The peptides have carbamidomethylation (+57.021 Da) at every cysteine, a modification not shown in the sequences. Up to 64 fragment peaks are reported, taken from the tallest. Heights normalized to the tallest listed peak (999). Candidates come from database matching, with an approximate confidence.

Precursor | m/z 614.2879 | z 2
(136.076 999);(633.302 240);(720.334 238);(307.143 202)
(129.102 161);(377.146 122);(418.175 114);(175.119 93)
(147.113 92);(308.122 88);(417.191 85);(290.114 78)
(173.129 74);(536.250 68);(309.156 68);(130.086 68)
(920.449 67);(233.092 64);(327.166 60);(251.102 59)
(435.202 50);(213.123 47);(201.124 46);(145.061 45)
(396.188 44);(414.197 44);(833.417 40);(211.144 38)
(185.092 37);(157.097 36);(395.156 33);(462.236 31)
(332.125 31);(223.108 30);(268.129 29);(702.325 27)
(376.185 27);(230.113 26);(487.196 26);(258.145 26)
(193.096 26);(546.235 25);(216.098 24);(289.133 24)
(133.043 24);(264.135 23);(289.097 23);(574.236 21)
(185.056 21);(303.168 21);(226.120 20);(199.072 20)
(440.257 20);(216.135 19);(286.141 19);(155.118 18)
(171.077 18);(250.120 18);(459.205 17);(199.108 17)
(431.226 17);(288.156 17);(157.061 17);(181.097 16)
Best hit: SGYSISPTQCK (very strong, 99%)
Explained intensity: 84%
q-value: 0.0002
Taxon: Treponema denticola
Measured neutral mass: 1226.561 Da
Ion assignments:
  147.113 y1
  307.143 y2
  435.202 y3
  536.250 y4
  633.302 y5
  720.334 y6
  833.417 y7
  920.449 y8
  145.061 b2
  308.122 b3
  395.156 b4
  129.102 y1-H2O
  130.086 y1-NH3
  289.133 y2-H2O
  417.191 y3-H2O
  418.175 y3-NH3
  702.325 y6-H2O
  290.114 b3-H2O
  377.146 b4-H2O
  157.097 internal SP-CO
  173.129 internal SI-CO
  181.097 internal PT-H2O
  185.092 internal SP
  199.108 internal PT
  201.124 internal SI
  223.108 internal YS-CO
  230.113 internal TQ
  233.092 internal YS-H2O
  251.102 internal YS
  268.129 internal SPT-H2O
  286.141 internal SPT
  288.156 internal SIS
  289.097 internal QC
  309.156 internal PTQ-H2O
  327.166 internal PTQ
  414.197 internal SPTQ
  487.196 internal PTQC
  133.043 immonium C(cam)
  136.076 immonium Y

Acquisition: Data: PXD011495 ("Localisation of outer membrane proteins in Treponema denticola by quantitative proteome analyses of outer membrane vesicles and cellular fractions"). Biological source: Treponema denticola ATCC 35405. The protein sample was treated with trypsin for digestion. Instrument: Q Exactive.